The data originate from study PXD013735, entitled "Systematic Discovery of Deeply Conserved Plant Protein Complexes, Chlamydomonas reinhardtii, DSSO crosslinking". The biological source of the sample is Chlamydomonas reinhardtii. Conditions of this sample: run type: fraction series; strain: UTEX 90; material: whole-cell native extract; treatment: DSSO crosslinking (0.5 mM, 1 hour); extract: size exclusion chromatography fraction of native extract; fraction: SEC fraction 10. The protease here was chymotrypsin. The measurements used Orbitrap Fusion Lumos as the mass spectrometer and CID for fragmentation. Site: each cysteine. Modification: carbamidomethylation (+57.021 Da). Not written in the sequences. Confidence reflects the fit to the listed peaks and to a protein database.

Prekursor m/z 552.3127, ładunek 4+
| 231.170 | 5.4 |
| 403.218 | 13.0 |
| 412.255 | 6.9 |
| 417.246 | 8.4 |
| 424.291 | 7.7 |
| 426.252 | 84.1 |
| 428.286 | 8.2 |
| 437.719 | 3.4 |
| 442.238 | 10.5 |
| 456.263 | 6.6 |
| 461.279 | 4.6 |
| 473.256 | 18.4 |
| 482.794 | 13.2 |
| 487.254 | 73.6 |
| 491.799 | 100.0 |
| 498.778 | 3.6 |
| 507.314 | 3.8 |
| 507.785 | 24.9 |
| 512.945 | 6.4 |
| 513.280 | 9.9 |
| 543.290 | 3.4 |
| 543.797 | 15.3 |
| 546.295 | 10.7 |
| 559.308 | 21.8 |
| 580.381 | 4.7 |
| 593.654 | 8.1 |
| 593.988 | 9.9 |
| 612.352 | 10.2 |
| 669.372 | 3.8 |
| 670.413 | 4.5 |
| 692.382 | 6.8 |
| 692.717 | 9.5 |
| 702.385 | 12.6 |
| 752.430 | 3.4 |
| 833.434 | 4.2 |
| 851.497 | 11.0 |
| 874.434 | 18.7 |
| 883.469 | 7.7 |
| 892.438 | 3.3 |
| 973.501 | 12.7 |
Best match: RRSGLAEAVPVGGSQAELPKAL (prob. 0.60); alternatively other (prob. 0.40)
Labelled peaks: 426.252 y8-H2O^2+; 428.286 y4; 512.945 b16^3+; 513.280 b16^3+ iso1; 593.654 b18^3+; 593.988 b18^3+ iso1; 669.372 b14^2+; 670.413 y6; 692.382 b21^3+; 692.717 b21^3+ iso1; 833.434 b17^2+; 851.497 y8-H2O